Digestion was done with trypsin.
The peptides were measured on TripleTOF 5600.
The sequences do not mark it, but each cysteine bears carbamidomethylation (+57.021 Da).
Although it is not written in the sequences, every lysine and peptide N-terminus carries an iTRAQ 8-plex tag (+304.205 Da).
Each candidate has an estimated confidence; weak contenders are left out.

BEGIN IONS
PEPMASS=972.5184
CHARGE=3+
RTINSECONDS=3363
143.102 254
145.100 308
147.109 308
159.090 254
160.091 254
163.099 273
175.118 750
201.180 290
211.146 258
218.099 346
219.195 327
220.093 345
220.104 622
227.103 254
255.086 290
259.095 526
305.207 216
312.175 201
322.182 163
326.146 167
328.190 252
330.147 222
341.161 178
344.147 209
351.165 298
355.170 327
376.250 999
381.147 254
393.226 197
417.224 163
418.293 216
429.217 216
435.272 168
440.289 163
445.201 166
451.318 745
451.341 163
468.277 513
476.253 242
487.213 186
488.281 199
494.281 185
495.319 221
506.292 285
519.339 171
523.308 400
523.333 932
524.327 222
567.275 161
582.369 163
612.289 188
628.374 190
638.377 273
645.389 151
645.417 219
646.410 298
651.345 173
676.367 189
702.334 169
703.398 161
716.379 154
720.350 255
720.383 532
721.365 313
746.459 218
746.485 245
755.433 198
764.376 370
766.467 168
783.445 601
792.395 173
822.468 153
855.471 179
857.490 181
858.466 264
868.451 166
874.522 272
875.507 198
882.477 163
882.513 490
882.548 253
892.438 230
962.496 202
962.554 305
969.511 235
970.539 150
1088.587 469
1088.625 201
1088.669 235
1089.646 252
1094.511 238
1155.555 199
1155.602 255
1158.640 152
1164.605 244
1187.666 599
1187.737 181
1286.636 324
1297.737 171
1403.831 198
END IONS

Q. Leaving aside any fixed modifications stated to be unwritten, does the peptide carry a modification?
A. No, none.

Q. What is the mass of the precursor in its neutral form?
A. Neutral mass: 2914.533 Da; formula: (m/z − 1.00728) × 3.

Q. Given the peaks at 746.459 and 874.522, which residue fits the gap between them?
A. A residue mass of 128.059, that of glutamine (Q), matches the observed gap of 128.063.

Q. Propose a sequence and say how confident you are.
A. AFPYVSSTEVDDIVDVQTPILFR
How sure: near certain, 99%
Other possibilities: none

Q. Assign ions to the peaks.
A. y1 at 175.12 | y2 at 322.18 | internal DIV at 328.19 | internal EVD at 344.15 | b1 at 376.25 | y3 at 435.27 | a2 at 495.32 | b2 at 523.31 | y5-NH3 at 628.37 | y5 at 645.42 | y6 at 746.46 | b4 at 783.45 | y7-NH3 at 857.49 | y7 at 874.52 | b5 at 882.51 | y9 at 1088.63 | y10 at 1187.67 | b9 at 1286.64

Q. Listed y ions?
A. y1, y2, y3, y5, y6, y7, y9 and y10.

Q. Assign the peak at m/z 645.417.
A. For m/z 645.417, the assignment is y5: the last 5 residues (PILFR), charge 1+.